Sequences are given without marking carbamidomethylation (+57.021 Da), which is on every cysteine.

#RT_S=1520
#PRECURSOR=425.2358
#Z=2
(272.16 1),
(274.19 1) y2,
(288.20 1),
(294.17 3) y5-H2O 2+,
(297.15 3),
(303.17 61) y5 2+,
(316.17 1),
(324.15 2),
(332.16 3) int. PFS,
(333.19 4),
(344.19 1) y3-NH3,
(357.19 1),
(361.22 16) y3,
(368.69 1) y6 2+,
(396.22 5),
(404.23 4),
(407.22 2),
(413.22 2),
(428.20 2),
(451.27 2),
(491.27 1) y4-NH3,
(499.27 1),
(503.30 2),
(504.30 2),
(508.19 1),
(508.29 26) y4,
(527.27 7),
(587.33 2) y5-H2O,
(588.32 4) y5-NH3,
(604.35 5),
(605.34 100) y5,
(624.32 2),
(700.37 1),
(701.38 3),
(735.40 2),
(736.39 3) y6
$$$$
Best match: LMPFSVR [99%]
Modified residues: none; Theoretical neutral mass: 848.4578 Da; Precursor mass error: -0.9 ppm; Intensity explained: 79%; Cleavages seen: 5 of 6; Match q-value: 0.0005; Source protein: FKBP-type peptidyl-prolyl isomerase, trigger factor family (MXAN_1178, Q1DD35); Protein positions: 155-161; Organism: Myxococcus xanthus; Precursor neutral mass: 848.457 Da; Order taken from the database: V6-R7

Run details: Sample species: Myxococcus xanthus DK 1622. The sample: strain: DK1622 background; material: cells. The sample was digested using trypsin. For these measurements the instrument was Orbitrap Exploris 480 and fragmentation was done by HCD.